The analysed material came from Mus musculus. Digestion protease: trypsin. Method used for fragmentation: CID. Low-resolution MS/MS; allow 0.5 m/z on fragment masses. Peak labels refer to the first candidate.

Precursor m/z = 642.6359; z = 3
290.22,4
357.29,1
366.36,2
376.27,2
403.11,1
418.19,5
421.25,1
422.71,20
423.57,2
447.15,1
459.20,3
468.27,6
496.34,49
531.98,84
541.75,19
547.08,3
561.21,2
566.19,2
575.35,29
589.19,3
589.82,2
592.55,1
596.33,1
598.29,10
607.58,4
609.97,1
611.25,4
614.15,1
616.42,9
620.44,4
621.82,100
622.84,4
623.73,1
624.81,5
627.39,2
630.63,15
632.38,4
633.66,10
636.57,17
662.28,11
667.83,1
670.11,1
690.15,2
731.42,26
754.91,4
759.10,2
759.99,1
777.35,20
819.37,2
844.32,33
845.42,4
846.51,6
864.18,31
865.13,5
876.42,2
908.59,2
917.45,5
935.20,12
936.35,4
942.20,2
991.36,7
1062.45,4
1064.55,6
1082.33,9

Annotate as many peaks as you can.
290.22	y_2
418.19	y_3
422.71	b_6(2+)
459.20	y_8-18(2+)
468.27	y_8(2+)
496.34	b_7(2+)
531.98	b_8(2+)
541.75	y_9(2+)
547.08	y_4
575.35	b_9(2+)
589.19	y_10-18(2+)
598.29	y_10(2+)
632.38	b_4
636.57	parent-18(3+)
662.28	y_5
731.42	b_5
754.91	b_12(2+)
777.35	y_6
844.32	b_6
845.42	b_6 isotope
864.18	y_7
865.13	y_7 isotope
935.20	y_8
936.35	y_8 isotope
991.36	b_7
1062.45	b_8
1082.33	y_9

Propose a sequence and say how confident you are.
[+229.1629]-EGDTVIFASDDEQDR (0.99)

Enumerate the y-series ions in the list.
y2, y3, y4, y5, y6, y7, y8, y9 and y10.

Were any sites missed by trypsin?
Missed cleavages: none.

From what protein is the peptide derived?
Calcium-dependent secretion activator 1 (Cadps, Q80TJ1), residues 596 to 610 (not unique: other genes encoding it, 1).